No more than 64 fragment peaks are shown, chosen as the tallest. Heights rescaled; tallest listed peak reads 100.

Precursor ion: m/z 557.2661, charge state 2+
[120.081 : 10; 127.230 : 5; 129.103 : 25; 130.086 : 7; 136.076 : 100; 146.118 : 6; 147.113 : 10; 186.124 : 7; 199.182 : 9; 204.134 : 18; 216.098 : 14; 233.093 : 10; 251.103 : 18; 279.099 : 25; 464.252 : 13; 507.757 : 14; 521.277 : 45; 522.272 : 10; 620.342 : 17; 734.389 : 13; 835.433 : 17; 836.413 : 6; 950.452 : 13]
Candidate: YDTNVGPYGK - 99%
Modified residues: none; Formula: C50H72N12O17; Calculated monoisotopic mass: 1112.5138 Da; Mass error: +3.4 ppm; Matched intensity: 83%; Cleavages seen: 8 of 9; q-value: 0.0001; Precursor neutral mass: 1112.518 Da; Residues the ladder does not order: P7-Y8
Matched peaks: 129.103 y1-H2O, 130.086 y1-NH3, 136.076 imm. Y, 147.113 y1, 186.124 y2-H2O, 204.134 y2, 216.098 TN internal, 251.103 a2, 279.099 b2, 464.252 y4, 521.277 y5, 620.342 y6, 734.389 y7, 835.433 y8, 950.452 y9

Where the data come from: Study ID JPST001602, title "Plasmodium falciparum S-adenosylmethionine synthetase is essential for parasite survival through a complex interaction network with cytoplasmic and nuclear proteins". Experimental condition: organism: Plasmodium falciparum; strain: NF54; extract: streptavidin pull-down of biotinylated proteins; method: nanoLC-MS/MS Orbitrap Exploris 480 DDA positive mode. Protease used: trypsin. Fragmentation technique: HCD.